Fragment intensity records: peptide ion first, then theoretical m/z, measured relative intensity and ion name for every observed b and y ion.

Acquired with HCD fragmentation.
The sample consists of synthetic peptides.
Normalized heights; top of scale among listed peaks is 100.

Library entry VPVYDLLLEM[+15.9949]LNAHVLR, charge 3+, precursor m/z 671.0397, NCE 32
175.119 = 35 = y1, 197.128 = 100 = b2,
288.203 = 24 = y2, 296.197 = 20 = b3,
387.271 = 23 = y3, 459.260 = 8 = b4,
485.269 = 12 = y8++, 524.330 = 26 = y4,
549.790 = 19 = y9++, 595.367 = 28 = y5,
606.332 = 25 = y10++, 662.874 = 29 = y11++,
709.410 = 44 = y6, 719.416 = 22 = y12++,
776.929 = 32 = y13++, 800.455 = 12 = b7,
822.494 = 36 = y7, 858.461 = 83 = y14++,
907.995 = 36 = y15++, 913.539 = 11 = b8,
956.522 = 18 = y16++, 969.530 = 22 = y8,
1098.572 = 26 = y9, 1211.656 = 21 = y10

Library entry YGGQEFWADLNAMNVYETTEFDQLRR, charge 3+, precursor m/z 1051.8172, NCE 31
175.119 = 12 = y1, 221.092 = 14 = b2,
278.114 = 6 = b3, 286.685 = 6 = y4++,
406.172 = 20 = b4, 417.733 = 2 = y6++,
535.215 = 14 = b5, 572.363 = 29 = y4,
583.302 = 6 = y9++, 647.823 = 4 = y10++,
682.283 = 8 = b6, 687.390 = 2 = y5,
729.355 = 8 = y11++, 778.889 = 2 = y12++,
834.458 = 4 = y6, 835.910 = 6 = y13++,
868.362 = 7 = b7, 901.431 = 10 = y14++,
936.949 = 14 = y15++, 939.400 = 4 = b8,
993.971 = 22 = y16++, 1050.513 = 55 = y17++,
1054.427 = 2 = b9, 1108.026 = 46 = y18++,
1143.545 = 100 = y19++, 1165.596 = 4 = y9,
1236.584 = 84 = y20++, 1310.118 = 49 = y21++,
1374.640 = 20 = y22++

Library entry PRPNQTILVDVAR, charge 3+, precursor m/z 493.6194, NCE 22
175.119 = 3 = y1, 246.156 = 3 = y2,
254.161 = 4 = b2, 280.164 = 6 = y5++,
297.161 = 13 = b5++, 336.706 = 14 = y6++,
345.224 = 9 = y3, 347.685 = 44 = b6++,
393.248 = 5 = y7++, 404.227 = 45 = b7++,
460.251 = 41 = y4, 460.769 = 34 = b8++,
465.257 = 7 = b4, 510.303 = 7 = b9++,
559.320 = 66 = y5, 567.817 = 6 = b10++,
593.315 = 10 = b5, 613.349 = 3 = y11++,
672.404 = 100 = y6, 694.363 = 26 = b6,
785.488 = 16 = y7, 807.447 = 21 = b7,
886.536 = 5 = y8, 920.531 = 7 = b8

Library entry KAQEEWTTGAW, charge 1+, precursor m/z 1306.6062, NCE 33
200.139 = 21 = b2, 205.097 = 14 = y1,
276.134 = 8 = y2, 328.198 = 39 = b3,
434.203 = 20 = y4, 457.241 = 41 = b4,
535.251 = 11 = y5, 586.283 = 92 = b5,
721.330 = 11 = y6, 772.362 = 100 = b6,
873.410 = 55 = b7, 974.458 = 36 = b8,
1031.479 = 26 = b9, 1102.516 = 62 = b10

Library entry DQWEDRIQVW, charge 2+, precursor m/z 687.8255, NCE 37
205.097 = 92 = y1, 244.093 = 100 = b2,
304.166 = 32 = y2, 415.675 = 3 = b6++,
430.172 = 11 = b3, 432.224 = 2 = y3,
472.217 = 3 = b7++, 559.215 = 4 = b4,
674.242 = 2 = b5, 701.409 = 23 = y5,
816.436 = 42 = y6, 830.343 = 45 = b6,
943.427 = 19 = b7, 945.479 = 75 = y7,
1071.485 = 62 = b8, 1131.558 = 94 = y8,
1170.554 = 12 = b9

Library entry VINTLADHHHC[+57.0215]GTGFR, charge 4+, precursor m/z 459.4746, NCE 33
175.119 = 30 = y1, 213.160 = 25 = b2,
349.158 = 6 = y6++, 379.209 = 8 = y3,
380.197 = 5 = b10+++, 417.687 = 31 = y7++,
432.188 = 16 = y11+++, 469.883 = 13 = y12+++,
486.217 = 42 = y8++, 503.565 = 23 = y13+++,
537.278 = 35 = y5, 541.580 = 21 = y14+++,
554.746 = 69 = y9++, 579.274 = 17 = y15+++,
612.260 = 23 = y10++, 647.778 = 100 = y11++,
697.309 = 41 = y6, 704.320 = 79 = y12++,
754.844 = 31 = y13++, 757.352 = 6 = b14++,
811.866 = 15 = y14++, 834.368 = 33 = y7,
971.426 = 14 = y8

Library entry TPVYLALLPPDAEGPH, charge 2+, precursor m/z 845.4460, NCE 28
156.077 = 2 = y1, 199.108 = 3 = b2,
253.130 = 1 = y2, 298.176 = 8 = b3,
310.151 = 3 = y3, 410.185 = 1 = y8++,
439.194 = 2 = y4, 461.239 = 8 = b4,
510.231 = 7 = y5, 574.324 = 9 = b5,
625.258 = 2 = y6, 645.361 = 15 = b6,
722.310 = 4 = y7, 758.445 = 19 = b7,
819.363 = 100 = y8, 871.529 = 10 = b8,
932.447 = 19 = y9, 1045.531 = 10 = y10,
1116.568 = 13 = y11, 1229.652 = 6 = y12,
1392.716 = 4 = y13, 1491.784 = 1 = y14

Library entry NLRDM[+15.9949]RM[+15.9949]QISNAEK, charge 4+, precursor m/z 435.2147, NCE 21
147.113 = 9 = y1, 228.134 = 3 = b2,
274.637 = 3 = y5++, 276.155 = 6 = y2,
347.193 = 15 = y3, 359.836 = 13 = b8+++,
426.541 = 12 = b10+++, 461.235 = 52 = y4,
475.221 = 3 = b7++, 499.262 = 8 = b4,
504.242 = 38 = y12+++, 531.249 = 18 = b13+++,
539.250 = 50 = b8++, 541.936 = 43 = y13+++,
548.267 = 100 = y5, 595.792 = 21 = b9++,
620.295 = 4 = y10++, 639.308 = 5 = b10++

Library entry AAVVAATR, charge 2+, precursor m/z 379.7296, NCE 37
143.081 = 2 = b2, 175.119 = 100 = y1,
242.150 = 13 = b3, 276.167 = 3 = y2,
347.204 = 7 = y3, 418.241 = 21 = y4

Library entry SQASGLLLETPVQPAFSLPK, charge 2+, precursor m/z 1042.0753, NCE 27
147.113 = 2 = y1, 216.098 = 16 = b2,
244.166 = 30 = y2, 287.135 = 10 = b3,
357.250 = 5 = y3, 374.167 = 5 = b4,
431.188 = 5 = b5, 444.282 = 13 = y4,
544.273 = 34 = b6, 591.350 = 8 = y5,
657.357 = 39 = b7, 657.359 = 39 = y12++,
759.440 = 50 = y7, 770.441 = 22 = b8,
770.443 = 22 = y14++, 899.483 = 23 = b9,
1000.531 = 19 = b10, 1083.620 = 100 = y10,
1184.667 = 57 = y11, 1313.710 = 64 = y12,
1324.711 = 4 = b13, 1426.794 = 57 = y13,
1539.878 = 27 = y14, 1709.984 = 3 = y16

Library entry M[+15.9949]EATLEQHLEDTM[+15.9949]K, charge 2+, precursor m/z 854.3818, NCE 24
147.113 = 37 = y1, 277.085 = 74 = b2,
294.148 = 35 = y2, 348.122 = 64 = b3,
395.196 = 100 = y3, 449.170 = 55 = b4,
510.223 = 78 = y4, 562.254 = 32 = b5,
630.300 = 24 = y10++, 639.265 = 81 = y5,
680.824 = 41 = y11++, 691.297 = 41 = b6,
716.343 = 74 = y12++, 752.349 = 57 = y6,
780.864 = 36 = y13++, 819.355 = 27 = b7,
889.408 = 61 = y7, 956.414 = 49 = b8,
1017.467 = 59 = y8, 1069.498 = 35 = b9,
1146.510 = 88 = y9, 1198.541 = 46 = b10,
1259.594 = 56 = y10, 1313.568 = 85 = b11,
1360.641 = 76 = y11

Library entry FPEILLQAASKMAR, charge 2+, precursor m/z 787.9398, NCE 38
175.119 = 45 = y1, 245.128 = 43 = b2,
246.156 = 5 = y2, 374.171 = 71 = b3,
377.197 = 10 = y3, 487.255 = 25 = b4,
488.274 = 8 = y9++, 505.292 = 6 = y4,
544.816 = 3 = y10++, 592.324 = 13 = y5,
600.339 = 7 = b5, 601.358 = 5 = y11++,
663.361 = 27 = y6, 713.423 = 6 = b6,
714.406 = 10 = y13++, 734.398 = 57 = y7,
841.482 = 2 = b7, 862.456 = 82 = y8,
975.540 = 100 = y9, 1088.625 = 80 = y10,
1201.708 = 26 = y11, 1330.751 = 27 = y12,
1427.804 = 3 = y13

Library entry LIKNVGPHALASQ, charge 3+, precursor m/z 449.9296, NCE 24
147.076 = 91 = y1, 227.175 = 33 = b2,
234.108 = 32 = y2, 305.146 = 1 = y3,
313.205 = 1 = b6++, 355.270 = 2 = b3,
430.261 = 13 = b8++, 465.780 = 38 = b9++,
469.313 = 3 = b4, 489.267 = 1 = y5,
522.322 = 46 = b10++, 557.840 = 100 = b11++,
561.307 = 4 = y11++, 568.382 = 6 = b5,
601.356 = 74 = b12++, 617.849 = 1 = y12++,
625.403 = 2 = b6, 859.515 = 1 = b8,
930.552 = 1 = b9, 1043.636 = 1 = b10